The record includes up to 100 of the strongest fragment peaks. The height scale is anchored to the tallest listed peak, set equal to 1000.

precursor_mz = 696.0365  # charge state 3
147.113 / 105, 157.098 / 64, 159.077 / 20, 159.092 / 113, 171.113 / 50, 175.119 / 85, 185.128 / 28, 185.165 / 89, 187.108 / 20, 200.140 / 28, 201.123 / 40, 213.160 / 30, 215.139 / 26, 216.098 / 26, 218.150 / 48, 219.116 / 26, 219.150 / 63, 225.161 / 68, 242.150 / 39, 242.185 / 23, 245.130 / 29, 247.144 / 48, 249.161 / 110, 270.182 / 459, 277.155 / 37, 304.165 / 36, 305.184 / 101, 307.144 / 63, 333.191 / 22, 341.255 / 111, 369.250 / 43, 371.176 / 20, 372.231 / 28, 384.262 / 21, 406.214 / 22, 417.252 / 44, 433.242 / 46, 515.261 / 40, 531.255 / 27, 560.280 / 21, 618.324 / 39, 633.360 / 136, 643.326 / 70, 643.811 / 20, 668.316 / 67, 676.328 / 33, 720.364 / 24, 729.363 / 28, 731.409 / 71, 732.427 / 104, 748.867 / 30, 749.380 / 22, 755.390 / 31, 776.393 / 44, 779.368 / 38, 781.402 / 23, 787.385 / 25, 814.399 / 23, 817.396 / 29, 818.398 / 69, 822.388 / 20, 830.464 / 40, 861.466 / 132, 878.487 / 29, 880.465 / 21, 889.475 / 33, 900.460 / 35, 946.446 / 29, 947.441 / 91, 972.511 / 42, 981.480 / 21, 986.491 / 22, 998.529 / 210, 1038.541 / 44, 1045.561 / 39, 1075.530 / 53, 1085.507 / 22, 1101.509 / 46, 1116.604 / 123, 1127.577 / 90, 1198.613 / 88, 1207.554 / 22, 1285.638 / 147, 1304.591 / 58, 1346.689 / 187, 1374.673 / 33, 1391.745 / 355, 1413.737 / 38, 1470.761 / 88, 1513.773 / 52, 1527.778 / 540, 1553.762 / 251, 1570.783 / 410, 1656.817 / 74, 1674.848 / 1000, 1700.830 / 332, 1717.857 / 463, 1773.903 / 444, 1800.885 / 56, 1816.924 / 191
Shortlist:
1. VGIVFGGK(carb)SAEHEVSLQSAK, 85%
Mods: carbamylation on K8 | Elemental formula: C91H148N26O30 | Mass error: +1.1 ppm | Explained intensity: 47% | Bond coverage: 16 of 19 | Neutral mass: 2085.088 Da | Stretches of unproven order: V1-G2, G7-K8, S15-L16
Fragment matches: y1 (147.11), b2 (157.10), internal-SA (159.08), internal-GI (171.11), internal-IV-28 (185.17), internal-VS (187.11), y2-18 (200.14), y2-17 (201.12), internal-IV (213.16), internal-QS (216.10), y2 (218.15), internal-VF-28 (219.15), internal-LQ (242.15), a3 (242.19), internal-VF (247.14), b3 (270.18), internal-VFG (304.17), y3 (305.18), a4 (341.26), b4 (369.25), internal-GIVF (417.25), y4 (433.24), y6 (633.36), y12^2+ (643.33), y13-17^2+ (720.36), y7 (732.43), y14-17^2+ (748.87), y8 (861.47), y17-17^2+ (900.46), y9 (998.53), y10 (1127.58), y11 (1198.61), y12 (1285.64), y14 (1513.77), y15-17 (1553.76), y15 (1570.78), y16-17 (1700.83), y16 (1717.86), y17 (1816.92)

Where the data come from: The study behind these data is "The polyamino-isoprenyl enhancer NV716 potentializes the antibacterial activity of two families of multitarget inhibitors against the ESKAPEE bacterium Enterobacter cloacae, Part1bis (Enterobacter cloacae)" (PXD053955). Material from Enterobacter cloacae was analysed. The sample: strain: ATCC 23355; material: cell lysate; extract: streptavidin enrichment of click-labelled proteins. The digest was prepared with trypsin. Acquisition instrument: Q Exactive Plus. Multiply charged fragments may be listed at their singly charged m/z, since the data were charge-deconvoluted.